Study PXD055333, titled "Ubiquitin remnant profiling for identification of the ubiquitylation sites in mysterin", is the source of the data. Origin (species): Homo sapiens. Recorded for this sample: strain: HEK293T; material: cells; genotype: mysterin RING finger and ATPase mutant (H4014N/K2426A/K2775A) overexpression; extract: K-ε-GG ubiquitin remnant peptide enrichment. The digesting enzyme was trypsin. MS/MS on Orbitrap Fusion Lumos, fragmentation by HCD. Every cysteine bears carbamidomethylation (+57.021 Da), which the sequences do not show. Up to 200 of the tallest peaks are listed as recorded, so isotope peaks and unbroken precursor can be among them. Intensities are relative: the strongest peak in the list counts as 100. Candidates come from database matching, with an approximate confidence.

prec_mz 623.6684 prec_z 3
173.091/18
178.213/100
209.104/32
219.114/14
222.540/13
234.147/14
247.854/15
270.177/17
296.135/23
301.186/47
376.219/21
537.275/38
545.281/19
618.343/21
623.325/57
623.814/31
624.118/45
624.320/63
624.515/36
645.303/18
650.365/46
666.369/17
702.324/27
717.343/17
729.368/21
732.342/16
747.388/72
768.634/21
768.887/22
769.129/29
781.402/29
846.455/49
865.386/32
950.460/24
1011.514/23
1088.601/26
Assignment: AHSIQIMK[+114.0429]VEEIAASK (99%)
Chemical formula: C80H137N23O26S | Monoisotopic mass: 1867.9826 Da | Precursor error: +0.4 ppm | Cleavages seen: 10 of 15 | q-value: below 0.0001 | Organism: Homo sapiens | Precursor neutral mass: 1867.983 Da
What each peak is: 234.147 is y2; 376.219 is y4; 618.343 is y6; 747.388 is y7; 846.455 is y8; 1088.601 is y9; 209.104 is b2; 296.135 is b3; 537.275 is b5; 650.365 is b6; 781.402 is b7; 729.368 is y7-H2O